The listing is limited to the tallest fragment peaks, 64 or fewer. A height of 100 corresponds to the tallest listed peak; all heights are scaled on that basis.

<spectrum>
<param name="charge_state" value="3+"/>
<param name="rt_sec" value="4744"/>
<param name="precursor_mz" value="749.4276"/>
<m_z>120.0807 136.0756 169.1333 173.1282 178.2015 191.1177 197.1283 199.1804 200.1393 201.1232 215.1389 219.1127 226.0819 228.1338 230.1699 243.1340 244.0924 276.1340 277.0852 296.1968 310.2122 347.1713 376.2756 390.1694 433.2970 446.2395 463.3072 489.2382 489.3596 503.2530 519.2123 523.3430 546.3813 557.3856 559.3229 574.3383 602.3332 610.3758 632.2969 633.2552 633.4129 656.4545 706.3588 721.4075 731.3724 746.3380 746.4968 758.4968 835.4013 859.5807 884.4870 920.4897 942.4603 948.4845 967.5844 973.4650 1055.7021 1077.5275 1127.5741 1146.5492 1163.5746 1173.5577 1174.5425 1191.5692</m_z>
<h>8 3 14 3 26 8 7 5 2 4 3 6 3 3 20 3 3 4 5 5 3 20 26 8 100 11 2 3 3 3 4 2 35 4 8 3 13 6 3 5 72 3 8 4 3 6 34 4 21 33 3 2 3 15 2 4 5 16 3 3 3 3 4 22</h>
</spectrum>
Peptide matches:
1. AFQVLM[+15.9949]ELENPVLISLGK[+229.1629] [99%]
Mods: oxidation on M6 and a TMT 6/10/11-plex tag on K18
Molecular formula: C100[13C]4H173N22[15N]O29S
Calculated mass: 2245.2595 Da
Mass error: +0.7 ppm
Share of listed intensity explained: 83%
Cleavages seen: 15 of 17
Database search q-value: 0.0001
Organism: Mus musculus
Precursor neutral mass: 2245.261 Da
Fragment assignments: y(1)+ at 376.2756, y(2)+ at 433.2970, y(3)+ at 546.3813, y(4)+ at 633.4129, y(5)+ at 746.4968, y(6)+ at 859.5807, y(8)+ at 1055.7021, b(2)+ at 219.1127, b(3)+ at 347.1713, b(4)+ at 446.2395, b(5)+ at 559.3229, b(6)+ at 706.3588, b(7)+ at 835.4013, b(8)+ at 948.4845, b(9)+ at 1077.5275, b(10)+ at 1191.5692, b(8)-CH4SO+ at 884.4870, b(10)-CH4SO+ at 1127.5741, b(10)-H2O+ at 1173.5577, b(10)-NH3+ at 1174.5425, a(2)+ at 191.1177, a(8)+ at 920.4897, a(10)+ at 1163.5746, int. PV-CO at 169.1333, int. IS-CO at 173.1282, int. PV at 197.1283, int. QV-CO at 200.1393, int. IS at 201.1232, int. EL-CO at 215.1389, int. EN-H2O at 226.0819, int. QV at 228.1338, int. EL at 243.1340, int. EN at 244.0924, int. FQ at 276.1340, int. M[+15.9949]E at 277.0852, int. PVL at 310.2122, int. LM[+15.9949]E at 390.1694, int. VLM[+15.9949]E at 489.2382, int. LM[+15.9949]EL at 503.2530, int. M[+15.9949]ELE at 519.2123, imm F at 120.0807, whole tag at 230.1699

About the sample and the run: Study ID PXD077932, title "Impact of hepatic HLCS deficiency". Species sampled: Mus musculus. Recorded for this sample: run type: fraction series; material: liver; genotype: Hlcs floxed; time: 24 h fasted; tmt mix: eGFP-injected control and iCre-injected Hlcs liver knockout; fraction: 9. Digestion: trypsin. The spectra come from Orbitrap Fusion Lumos, and fragmentation was by HCD.